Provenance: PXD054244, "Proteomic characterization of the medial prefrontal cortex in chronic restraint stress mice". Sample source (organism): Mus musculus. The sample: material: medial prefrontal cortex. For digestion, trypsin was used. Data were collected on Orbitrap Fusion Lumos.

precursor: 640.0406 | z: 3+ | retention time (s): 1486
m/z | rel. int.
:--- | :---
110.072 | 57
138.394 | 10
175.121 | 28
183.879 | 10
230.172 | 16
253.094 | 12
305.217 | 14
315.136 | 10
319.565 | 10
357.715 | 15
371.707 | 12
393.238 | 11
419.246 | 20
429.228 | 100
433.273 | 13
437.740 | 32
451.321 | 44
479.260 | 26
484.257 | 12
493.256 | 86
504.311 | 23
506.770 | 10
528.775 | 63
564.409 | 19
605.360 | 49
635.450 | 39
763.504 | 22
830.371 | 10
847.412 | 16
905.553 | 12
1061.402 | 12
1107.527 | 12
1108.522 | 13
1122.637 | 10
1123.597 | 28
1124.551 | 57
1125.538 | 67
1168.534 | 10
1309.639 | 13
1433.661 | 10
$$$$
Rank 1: (+304.21)-QATHDQAVQALK(+304.21)
Posterior probability: 99%
Elemental formula: C71[13C]14H142N20[15N]4O25
Calculated monoisotopic mass: 1917.0929 Da
Mass error: +3.7 ppm
Intensity explained: 55%
Bond coverage: 11 of 11
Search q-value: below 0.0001
From protein: Beta-2-syntrophin (Sntb2, Q61235)
Protein positions: 153-164
Protein's organism: Mus musculus
Precursor neutral mass: 1917.100 Da
Fragment annotation:
451.32 y1
564.41 y2
635.45 y3
763.50 y4
433.27 b1
504.31 b2
605.36 b3
371.71 b4^2
429.23 b5^2
493.26 b6^2
528.78 b7^2
484.26 b6-H2O^2
253.09 internal HD
110.07 immonium H
305.22 intact tag